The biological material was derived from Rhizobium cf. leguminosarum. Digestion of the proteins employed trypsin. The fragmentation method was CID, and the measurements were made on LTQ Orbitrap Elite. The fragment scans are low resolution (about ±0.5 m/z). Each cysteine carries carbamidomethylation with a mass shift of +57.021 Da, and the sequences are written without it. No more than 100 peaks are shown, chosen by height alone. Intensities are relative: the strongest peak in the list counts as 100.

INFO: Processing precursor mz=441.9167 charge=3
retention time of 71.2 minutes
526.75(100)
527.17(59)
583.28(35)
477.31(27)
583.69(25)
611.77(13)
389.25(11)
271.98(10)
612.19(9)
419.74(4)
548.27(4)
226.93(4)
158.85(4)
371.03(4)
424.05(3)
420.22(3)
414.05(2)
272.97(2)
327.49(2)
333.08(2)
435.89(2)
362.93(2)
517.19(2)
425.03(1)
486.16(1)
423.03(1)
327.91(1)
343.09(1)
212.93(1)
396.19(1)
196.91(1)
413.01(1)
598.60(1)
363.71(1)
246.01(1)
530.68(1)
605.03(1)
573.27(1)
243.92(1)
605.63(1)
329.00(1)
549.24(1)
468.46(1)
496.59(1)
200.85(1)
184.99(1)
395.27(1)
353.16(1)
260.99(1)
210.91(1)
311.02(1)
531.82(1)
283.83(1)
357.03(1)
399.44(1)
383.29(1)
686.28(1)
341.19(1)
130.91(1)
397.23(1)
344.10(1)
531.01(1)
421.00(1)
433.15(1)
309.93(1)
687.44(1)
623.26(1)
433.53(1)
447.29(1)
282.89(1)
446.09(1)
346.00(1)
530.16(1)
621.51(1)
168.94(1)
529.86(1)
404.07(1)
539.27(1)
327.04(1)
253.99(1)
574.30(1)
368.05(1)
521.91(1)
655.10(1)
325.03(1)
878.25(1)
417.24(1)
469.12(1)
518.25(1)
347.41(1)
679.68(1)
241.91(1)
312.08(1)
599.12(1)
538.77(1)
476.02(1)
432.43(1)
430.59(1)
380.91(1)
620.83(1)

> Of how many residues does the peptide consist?
13 residues in total.

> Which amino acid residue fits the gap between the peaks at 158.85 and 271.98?
The spacing of 113.13 matches leucine or isoleucine (L/I), whose residue mass is 113.08.

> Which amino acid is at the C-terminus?
Arginine, symbol R.

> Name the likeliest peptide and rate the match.
TGIVDLAHALSAR
Confidence: confident, 99%

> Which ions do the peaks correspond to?
158.85 [b2], 271.98 [b3], 327.49 [y6++], 371.03 [b4], 389.25 [y11+++], 419.74 [y8++], 477.31 [y9++], 526.75 [y10++], 583.28 [y11++], 611.77 [y12++]

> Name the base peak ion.
m/z 526.75 is labelled y10++, which refers to the last 10 residues (VDLAHALSAR), charge 2+.

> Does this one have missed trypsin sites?
The peptide contains none.

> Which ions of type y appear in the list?
y6, y8, y9, y10, y11 and y12.

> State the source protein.
Bifunctional purine biosynthesis protein PurH (purH, A0A154IRE2, Rhizobium leguminosarum), residues 27 to 39 (not unique: other genes encoding it, 1).